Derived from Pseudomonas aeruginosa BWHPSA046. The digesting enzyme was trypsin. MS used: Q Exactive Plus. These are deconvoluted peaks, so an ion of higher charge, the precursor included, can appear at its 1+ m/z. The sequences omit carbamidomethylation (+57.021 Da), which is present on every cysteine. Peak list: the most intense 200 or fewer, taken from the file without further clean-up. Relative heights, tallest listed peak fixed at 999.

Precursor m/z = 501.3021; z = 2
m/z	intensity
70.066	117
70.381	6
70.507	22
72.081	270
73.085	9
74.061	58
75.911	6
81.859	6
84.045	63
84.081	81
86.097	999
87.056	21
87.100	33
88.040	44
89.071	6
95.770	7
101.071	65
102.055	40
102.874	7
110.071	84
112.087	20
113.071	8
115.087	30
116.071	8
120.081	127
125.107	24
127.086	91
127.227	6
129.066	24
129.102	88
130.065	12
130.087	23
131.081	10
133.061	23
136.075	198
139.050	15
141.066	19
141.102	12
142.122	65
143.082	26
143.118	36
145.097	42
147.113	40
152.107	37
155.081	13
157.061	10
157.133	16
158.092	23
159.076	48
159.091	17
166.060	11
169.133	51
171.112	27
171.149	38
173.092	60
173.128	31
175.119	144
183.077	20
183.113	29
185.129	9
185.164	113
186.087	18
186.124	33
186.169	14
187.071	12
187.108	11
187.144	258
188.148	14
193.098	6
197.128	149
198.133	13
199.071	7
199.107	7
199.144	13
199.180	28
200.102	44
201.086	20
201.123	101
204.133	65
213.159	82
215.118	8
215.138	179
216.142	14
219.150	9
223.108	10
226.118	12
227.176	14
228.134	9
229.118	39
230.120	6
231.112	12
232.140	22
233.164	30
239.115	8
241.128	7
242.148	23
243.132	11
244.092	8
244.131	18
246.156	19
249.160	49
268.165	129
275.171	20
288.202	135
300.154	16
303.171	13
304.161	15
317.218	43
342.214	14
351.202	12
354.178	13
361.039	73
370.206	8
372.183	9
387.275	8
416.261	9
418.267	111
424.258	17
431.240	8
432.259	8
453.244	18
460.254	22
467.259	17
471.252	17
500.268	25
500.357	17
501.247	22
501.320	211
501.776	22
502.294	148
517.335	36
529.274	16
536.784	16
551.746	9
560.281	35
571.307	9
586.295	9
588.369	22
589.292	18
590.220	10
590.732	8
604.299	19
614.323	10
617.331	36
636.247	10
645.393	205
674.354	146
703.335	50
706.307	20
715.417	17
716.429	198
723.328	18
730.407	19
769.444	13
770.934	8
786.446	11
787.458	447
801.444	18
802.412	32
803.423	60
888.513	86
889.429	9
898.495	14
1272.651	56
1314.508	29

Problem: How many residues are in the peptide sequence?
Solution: Length: 11 residues.

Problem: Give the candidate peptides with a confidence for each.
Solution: {"LTAAGAVTLGK": "99%"}

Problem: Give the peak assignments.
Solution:
147.113,y1+ +K
204.133,y2+ +G
317.218,y3+ +L
418.267,y4+ +T
517.335,y5+ +V
588.369,y6+ +A
645.393,y7+ +G
716.429,y8+ +A
787.458,y9+ +A
888.513,y10+ +T
215.138,b2+ +LT
129.102,y1-H2O+
130.087,y1-NH3+
186.124,y2-H2O+
187.108,y2-NH3+
197.128,b2-H2O+
268.165,b3-H2O+
467.259,b6-H2O+
187.144,a2+
101.071,int AG-CO
115.087,int AA-CO
129.066,int AG
143.082,int AA
143.118,int AV-CO
145.097,int TA-CO
155.081,int TA-H2O
171.112,int AV
173.092,int TA
173.128,int VT-CO
183.113,int VT-H2O
200.102,int AAG
201.123,int VT
226.118,int TAA-H2O
228.134,int GAV
244.131,int TAA
72.081,immonium V
74.061,immonium T
84.081,immonium K-NH3
86.097,immonium L/I
73.085,immonium V isotope
87.100,immonium L/I isotope
188.148,a2+ isotope
198.133,b2-H2O+ isotope
216.142,b2+ isotope